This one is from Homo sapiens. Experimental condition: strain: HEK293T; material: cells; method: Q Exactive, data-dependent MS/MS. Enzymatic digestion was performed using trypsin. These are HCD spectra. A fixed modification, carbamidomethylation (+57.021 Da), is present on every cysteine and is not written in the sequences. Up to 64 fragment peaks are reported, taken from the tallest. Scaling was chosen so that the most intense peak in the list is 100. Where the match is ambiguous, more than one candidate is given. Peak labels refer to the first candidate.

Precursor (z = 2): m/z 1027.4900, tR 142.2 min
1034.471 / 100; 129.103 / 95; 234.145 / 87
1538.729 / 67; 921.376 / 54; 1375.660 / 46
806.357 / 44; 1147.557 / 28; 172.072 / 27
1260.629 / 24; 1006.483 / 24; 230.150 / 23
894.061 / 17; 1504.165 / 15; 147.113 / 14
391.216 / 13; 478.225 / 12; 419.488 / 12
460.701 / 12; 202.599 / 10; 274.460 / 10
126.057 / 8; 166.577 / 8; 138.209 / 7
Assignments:
y1 +K 147.113
y2 +S 234.145
y7 806.357
y8 +D 921.376
y9 +L 1034.471
y10 +I 1147.557
y11 +L 1260.629
y12 +D 1375.660
y13 +Y 1538.729
b1 +[Carbamyl]-Q 172.072
y1-H2O 129.103
TK internal 230.150
Best candidate: [Carbamyl]-QDTKYDLILDEQAEDSK
How sure: high
Modifications: carbamylation on the N-terminus; Chemical formula: C86H136N22O36; Theoretical neutral mass: 2052.9488 Da; Precursor mass error: +8.1 ppm; Bonds covered: 10 of 16; Protein: Peptidyl-prolyl cis-trans isomerase-like 4 (PPIL4, Q8WUA2); Position in protein: 359-375; Observed mass: 2052.965 Da; Residues the ladder does not order: D2-K4, E11-D15